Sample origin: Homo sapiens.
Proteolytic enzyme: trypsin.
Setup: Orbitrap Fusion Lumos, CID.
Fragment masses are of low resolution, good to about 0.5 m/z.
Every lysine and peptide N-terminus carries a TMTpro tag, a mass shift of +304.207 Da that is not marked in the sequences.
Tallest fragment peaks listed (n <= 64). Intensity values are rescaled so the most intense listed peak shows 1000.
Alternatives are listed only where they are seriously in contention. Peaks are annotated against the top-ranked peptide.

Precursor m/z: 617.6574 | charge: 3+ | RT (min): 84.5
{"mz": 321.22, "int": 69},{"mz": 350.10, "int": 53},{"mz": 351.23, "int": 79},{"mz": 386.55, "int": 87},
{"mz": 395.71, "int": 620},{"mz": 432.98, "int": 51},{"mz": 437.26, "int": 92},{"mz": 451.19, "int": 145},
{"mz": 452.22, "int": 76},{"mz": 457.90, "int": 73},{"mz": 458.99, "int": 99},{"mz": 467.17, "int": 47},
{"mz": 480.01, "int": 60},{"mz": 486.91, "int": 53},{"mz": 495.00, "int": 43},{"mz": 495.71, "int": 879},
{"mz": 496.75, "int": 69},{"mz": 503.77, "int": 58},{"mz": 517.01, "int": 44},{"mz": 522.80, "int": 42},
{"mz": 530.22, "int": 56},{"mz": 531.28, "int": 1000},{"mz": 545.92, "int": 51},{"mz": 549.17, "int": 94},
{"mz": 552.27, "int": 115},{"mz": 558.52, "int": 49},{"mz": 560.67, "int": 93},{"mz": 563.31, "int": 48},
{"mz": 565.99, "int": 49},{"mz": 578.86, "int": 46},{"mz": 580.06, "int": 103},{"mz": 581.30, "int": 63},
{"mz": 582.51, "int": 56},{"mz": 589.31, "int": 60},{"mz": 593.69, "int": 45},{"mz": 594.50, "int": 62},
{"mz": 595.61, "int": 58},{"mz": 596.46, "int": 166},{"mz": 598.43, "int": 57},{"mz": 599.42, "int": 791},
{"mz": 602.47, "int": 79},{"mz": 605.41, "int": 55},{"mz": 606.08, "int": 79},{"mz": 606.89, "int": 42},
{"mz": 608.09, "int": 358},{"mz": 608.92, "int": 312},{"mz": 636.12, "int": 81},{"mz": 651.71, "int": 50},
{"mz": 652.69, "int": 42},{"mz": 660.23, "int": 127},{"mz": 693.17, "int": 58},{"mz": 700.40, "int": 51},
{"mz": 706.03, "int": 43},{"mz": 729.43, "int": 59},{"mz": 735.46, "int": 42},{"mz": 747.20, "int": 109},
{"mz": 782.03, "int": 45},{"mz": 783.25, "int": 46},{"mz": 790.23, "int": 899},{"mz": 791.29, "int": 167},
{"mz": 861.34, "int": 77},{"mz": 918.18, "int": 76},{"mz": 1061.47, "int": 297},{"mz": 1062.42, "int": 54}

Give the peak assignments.
549.17 (y5); 636.12 (y6 +S); 693.17 (y7 +G); 790.23 (y8 +P); 395.71 (y8++); 861.34 (y9 +A); 918.18 (y10 +G); 596.46 (y12++ +SW); 660.23 (b3 +ELI); 747.20 (b4 +S); 495.71 (b6++ +WG); 1061.47 (b7 +A); 531.28 (b7++); 580.06 (b8++ +P); 608.09 (b9++ +G); 386.55 (y8-H2O++); 599.42 (b9-H2O++); 451.19 (y10-NH3++ or y10-H2O++); 791.29 (y8 isotope); 1062.42 (b7 isotope)

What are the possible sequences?
ELISWGAPGSADSTR
Confidence: very strong
Not ruled out: none